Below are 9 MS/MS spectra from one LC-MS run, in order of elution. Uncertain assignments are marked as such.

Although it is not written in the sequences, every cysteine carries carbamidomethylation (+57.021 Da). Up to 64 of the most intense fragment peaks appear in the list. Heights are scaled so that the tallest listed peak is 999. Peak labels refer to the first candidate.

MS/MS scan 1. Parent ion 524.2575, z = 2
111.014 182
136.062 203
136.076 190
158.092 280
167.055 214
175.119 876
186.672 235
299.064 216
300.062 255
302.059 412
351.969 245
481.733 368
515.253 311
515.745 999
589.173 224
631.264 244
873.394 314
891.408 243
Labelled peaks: y1 +R at 175.119, y7 at 891.408, b5 at 631.264, b7 +IE at 873.394, y1-NH3 at 158.092, p-H2O²⁺ at 515.253, p-NH3²⁺ at 515.745
Best hit: RSEEEIER (medium)
Precursor neutral mass: 1046.500 Da

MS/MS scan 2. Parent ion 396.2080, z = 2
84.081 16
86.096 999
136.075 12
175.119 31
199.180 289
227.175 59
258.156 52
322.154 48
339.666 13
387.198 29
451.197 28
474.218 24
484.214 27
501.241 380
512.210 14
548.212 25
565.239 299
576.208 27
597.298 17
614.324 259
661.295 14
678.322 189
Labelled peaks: nothing assigned
Best hit: unknown
Precursor neutral mass: 790.401 Da

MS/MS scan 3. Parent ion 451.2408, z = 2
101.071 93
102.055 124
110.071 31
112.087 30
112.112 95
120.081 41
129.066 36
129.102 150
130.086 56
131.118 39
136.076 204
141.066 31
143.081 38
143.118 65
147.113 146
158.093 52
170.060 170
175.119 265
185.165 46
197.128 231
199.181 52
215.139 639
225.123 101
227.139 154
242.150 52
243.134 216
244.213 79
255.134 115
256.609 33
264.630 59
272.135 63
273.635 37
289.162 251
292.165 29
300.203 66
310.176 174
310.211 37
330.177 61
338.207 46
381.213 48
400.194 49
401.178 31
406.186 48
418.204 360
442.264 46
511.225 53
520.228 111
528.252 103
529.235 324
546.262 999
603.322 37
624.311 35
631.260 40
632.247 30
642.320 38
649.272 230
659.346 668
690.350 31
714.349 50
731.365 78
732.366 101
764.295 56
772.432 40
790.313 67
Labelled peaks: y1 +R at 175.119, y2 +N at 289.162, y3 +E at 418.204, y4 +Q at 546.262, y4²⁺ at 273.635, y5 +I at 659.346, y5²⁺ at 330.177, y6 +L at 772.432, b2 +EL at 243.134, y1-NH3 at 158.093, y2-NH3 at 272.135, y3-H2O at 400.194, y3-NH3 at 401.178, y4-H2O at 528.252, y4-NH3 at 529.235, y4-H2O²⁺ at 264.630, y5-NH3 at 642.320, b2-H2O at 225.123, b3-H2O at 338.207, a1 at 102.055, a2 at 215.139, internal IQ at 242.150, Imm-Q at 101.071, Imm-R-NH3 at 112.087
Best hit: ELIQENR (high)
Modified residues: none
Elemental formula: C37H64N12O14
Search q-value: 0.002
Precursor neutral mass: 900.467 Da

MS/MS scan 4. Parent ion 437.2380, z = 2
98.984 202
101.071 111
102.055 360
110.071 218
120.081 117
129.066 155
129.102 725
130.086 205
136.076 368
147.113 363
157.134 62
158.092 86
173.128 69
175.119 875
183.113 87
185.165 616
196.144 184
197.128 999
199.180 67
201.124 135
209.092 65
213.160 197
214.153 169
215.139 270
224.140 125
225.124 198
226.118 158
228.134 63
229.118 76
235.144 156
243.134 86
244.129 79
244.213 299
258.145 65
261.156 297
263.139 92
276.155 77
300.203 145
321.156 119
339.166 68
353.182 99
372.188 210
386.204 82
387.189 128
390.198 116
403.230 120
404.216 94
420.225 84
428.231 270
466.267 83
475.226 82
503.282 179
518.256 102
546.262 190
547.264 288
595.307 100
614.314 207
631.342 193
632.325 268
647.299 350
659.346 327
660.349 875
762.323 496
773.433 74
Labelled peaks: y1 +K at 147.113, y2 +N at 261.156, y3 +E at 390.198, y4 +L at 503.282, y5 +E at 632.325, y1-H2O at 129.102, y1-NH3 at 130.086, y2-NH3 at 244.129, y3-H2O at 372.188, y5-H2O at 614.314, b2-H2O at 224.140, b2-NH3 at 225.124, b3-H2O at 353.182, b4-H2O at 466.267, b5-H2O at 595.307, a1 at 101.071, a2 at 214.153, p-H2O²⁺ at 428.231, Imm-E at 102.055
Best hit: QIELENK (fairly high)
Modified residues: none
Elemental formula: C37H64N10O14
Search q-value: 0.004
Precursor neutral mass: 872.461 Da

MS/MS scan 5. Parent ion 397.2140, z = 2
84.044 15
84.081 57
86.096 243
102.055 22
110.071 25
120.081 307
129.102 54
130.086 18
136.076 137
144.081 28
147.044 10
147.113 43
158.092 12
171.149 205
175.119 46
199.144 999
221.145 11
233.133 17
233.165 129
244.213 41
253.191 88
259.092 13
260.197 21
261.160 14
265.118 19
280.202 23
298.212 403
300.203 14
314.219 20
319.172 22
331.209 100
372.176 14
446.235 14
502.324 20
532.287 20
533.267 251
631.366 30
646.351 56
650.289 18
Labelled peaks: y1 +R at 175.119, y3 +GV at 331.209, y4 +D at 446.235, y5 +S at 533.267, y6 +L at 646.351, b2 +FL at 261.160, y1-NH3 at 158.092, a2 at 233.165, Imm-L/I at 86.096, Imm-F at 120.081
Best hit: FLSDGVR (fairly high)
Modified residues: none
Elemental formula: C35H56N10O11
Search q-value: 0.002
Precursor neutral mass: 792.413 Da

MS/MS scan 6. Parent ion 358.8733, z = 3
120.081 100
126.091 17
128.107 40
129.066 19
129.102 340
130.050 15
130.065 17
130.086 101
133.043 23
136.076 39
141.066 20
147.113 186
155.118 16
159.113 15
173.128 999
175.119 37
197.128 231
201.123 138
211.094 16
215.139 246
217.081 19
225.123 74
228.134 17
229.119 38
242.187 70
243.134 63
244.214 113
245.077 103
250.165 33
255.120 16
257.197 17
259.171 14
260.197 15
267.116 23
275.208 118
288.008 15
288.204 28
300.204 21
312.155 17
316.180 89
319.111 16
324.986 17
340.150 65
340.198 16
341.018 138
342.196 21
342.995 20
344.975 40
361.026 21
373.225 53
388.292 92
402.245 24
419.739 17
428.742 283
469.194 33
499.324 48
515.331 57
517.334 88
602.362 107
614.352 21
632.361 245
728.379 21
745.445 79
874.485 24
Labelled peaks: y1 +K at 147.113, y2 +K at 275.208, y4 +IE at 517.334, y4²⁺ at 259.171, y6 +EV at 745.445, y6²⁺ at 373.225, b2 +EV at 229.119, y1-H2O at 129.102, y1-NH3 at 130.086, y2-H2O at 257.197, y4-H2O at 499.324, y4-H2O²⁺ at 250.165, b3-H2O at 312.155, a2 at 201.123
Best hit: EVTEVIEKK (fairly high)
Modified residues: none
Elemental formula: C47H83N11O17
Precursor neutral mass: 1073.598 Da

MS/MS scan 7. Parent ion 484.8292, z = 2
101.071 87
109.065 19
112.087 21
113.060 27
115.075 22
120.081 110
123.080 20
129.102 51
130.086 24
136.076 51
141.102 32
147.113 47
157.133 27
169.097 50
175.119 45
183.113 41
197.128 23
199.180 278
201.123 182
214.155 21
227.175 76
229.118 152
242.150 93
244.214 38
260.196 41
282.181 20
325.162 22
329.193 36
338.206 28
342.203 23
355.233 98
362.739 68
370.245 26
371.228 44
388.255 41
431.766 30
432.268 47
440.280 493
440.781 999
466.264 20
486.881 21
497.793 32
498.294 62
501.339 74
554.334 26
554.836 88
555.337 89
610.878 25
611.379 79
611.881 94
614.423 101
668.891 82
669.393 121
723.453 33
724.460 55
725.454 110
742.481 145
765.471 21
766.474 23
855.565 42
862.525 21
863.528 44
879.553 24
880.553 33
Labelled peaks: y1 +K at 147.113, y2 +I at 260.196, y3 +Q at 388.255, y4 +L at 501.339, y5 +L at 614.423, y6 +Q at 742.481, y7 +L at 855.565, b2 +LL at 227.175, b3 +Q at 355.233, y1-H2O at 129.102, y1-NH3 at 130.086, y3-H2O at 370.245, y3-NH3 at 371.228, y6-NH3 at 725.454, b3-NH3 at 338.206, a2 at 199.180, Imm-Q at 101.071
Best hit: LLQLLQIK (high)
Modified residues: none
Elemental formula: C46H85N11O11
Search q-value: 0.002
Precursor neutral mass: 967.644 Da

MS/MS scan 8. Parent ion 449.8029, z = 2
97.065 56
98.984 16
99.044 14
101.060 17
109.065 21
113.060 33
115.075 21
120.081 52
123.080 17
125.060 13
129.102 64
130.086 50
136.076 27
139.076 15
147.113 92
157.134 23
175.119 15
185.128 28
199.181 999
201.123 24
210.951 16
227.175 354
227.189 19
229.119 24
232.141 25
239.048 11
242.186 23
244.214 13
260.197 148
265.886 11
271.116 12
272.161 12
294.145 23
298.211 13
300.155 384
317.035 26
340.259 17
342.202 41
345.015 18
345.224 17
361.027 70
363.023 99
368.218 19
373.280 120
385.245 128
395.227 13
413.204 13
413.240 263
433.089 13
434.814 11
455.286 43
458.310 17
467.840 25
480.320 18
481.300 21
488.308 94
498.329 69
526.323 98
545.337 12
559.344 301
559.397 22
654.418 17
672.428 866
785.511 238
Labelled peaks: y1 +K at 147.113, y2 +L at 260.197, y3 +L at 373.280, y4 +D at 488.308, y5 +A at 559.344, y6 +L at 672.428, y7 +L at 785.511, b2 +LL at 227.175, b3 +L at 340.259, b5 +AD at 526.323, y1-H2O at 129.102, y1-NH3 at 130.086, y2-H2O at 242.186, y6-H2O at 654.418, a2 at 199.181, a5 at 498.329, internal LA-CO at 157.134, internal LA at 185.128, internal DL-CO at 201.123, internal DL at 229.119, internal LLA at 298.211, internal LAD at 300.155, internal DLL at 342.202, internal LLAD at 413.240
Best hit: LLLADLLK (high)
Modified residues: none
Elemental formula: C43H79N9O11
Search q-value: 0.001
Precursor neutral mass: 897.591 Da

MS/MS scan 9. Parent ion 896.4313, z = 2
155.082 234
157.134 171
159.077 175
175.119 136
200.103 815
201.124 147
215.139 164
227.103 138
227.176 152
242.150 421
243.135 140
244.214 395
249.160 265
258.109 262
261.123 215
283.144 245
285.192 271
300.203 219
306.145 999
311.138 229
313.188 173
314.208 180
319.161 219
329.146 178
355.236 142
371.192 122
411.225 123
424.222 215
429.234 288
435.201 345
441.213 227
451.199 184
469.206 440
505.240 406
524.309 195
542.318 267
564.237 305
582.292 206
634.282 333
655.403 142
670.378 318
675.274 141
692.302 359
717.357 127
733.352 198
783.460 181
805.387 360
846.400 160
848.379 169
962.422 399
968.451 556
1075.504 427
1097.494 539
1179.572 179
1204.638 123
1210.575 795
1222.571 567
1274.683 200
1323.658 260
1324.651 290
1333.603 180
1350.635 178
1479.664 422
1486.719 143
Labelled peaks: y3 +GDK at 319.161, y4 +W at 505.240, y5 +E at 634.282, y6 +V at 733.352, y7 +D at 848.379, y8 +N at 962.422, y9 +L at 1075.504, y10 +F at 1222.571, y11 +Q at 1350.635, y12 +E at 1479.664, b3 +GAA at 200.103, b4 +I at 313.188, b7 +EQF at 717.357, y11-NH3 at 1333.603, b5-H2O at 424.222, a4 at 285.192, internal NDV at 329.146, internal IEQ at 371.192
Best hit: GAAIEQFLNDVEWGDK (high)
Modified residues: none
Elemental formula: C80H118N20O27
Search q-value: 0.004
Precursor neutral mass: 1790.848 Da

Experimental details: Sample species: Entamoeba histolytica HM-1:IMSS. Conditions of this sample: strain: HM-1:IMSS; material: trophozoites; genotype: HA-EhRacM overexpression; treatment: DSP crosslinking; medium: BIS medium; extract: anti-HA co-immunoprecipitation eluate. Digestion was done with trypsin. Measured on Orbitrap Fusion Lumos.